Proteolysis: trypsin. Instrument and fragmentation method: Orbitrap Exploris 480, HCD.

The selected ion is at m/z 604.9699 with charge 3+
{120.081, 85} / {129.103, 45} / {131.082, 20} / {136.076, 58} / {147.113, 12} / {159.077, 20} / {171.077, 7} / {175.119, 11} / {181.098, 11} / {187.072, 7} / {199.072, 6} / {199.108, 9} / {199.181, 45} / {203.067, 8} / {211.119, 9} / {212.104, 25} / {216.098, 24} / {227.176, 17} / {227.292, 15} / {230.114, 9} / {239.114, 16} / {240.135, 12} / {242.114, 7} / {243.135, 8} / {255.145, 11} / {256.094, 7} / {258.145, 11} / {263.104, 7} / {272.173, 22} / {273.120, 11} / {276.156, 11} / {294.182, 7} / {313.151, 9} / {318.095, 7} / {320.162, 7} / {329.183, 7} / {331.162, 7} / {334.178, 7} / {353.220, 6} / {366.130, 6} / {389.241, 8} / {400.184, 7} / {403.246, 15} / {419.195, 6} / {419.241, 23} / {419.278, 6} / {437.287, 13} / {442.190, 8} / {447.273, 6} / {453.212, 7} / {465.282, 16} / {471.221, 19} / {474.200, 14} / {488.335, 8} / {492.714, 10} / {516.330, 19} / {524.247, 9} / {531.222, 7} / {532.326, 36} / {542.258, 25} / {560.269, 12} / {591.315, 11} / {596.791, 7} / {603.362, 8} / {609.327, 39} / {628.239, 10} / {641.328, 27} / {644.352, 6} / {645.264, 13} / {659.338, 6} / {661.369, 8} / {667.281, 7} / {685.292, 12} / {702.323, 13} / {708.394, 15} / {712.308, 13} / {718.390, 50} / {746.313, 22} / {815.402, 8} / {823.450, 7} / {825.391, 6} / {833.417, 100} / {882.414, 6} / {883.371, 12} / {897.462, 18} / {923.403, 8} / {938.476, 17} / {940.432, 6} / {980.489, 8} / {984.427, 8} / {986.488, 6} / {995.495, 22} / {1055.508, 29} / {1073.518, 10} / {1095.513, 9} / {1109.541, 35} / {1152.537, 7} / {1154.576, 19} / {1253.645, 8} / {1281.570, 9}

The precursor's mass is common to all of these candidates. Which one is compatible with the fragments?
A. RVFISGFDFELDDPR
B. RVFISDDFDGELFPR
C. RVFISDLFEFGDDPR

Pick B, RVFISDDFDGELFPR.

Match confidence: 99%
Annotation: 120.081 is b_2-NH3^2; 175.119 is y_1; 255.145 is y_2-NH3; 272.173 is y_2; 318.095 is internal SDD; 403.246 is b_3; 419.241 is y_3; 488.335 is a_4; 516.330 is b_4; 532.326 is y_4; 603.362 is b_5; 661.369 is y_5; 718.390 is b_6; 815.402 is b_7-H2O; 833.417 is b_7; 980.489 is b_8; 1095.513 is b_9; 1152.537 is b_10; 1281.570 is b_11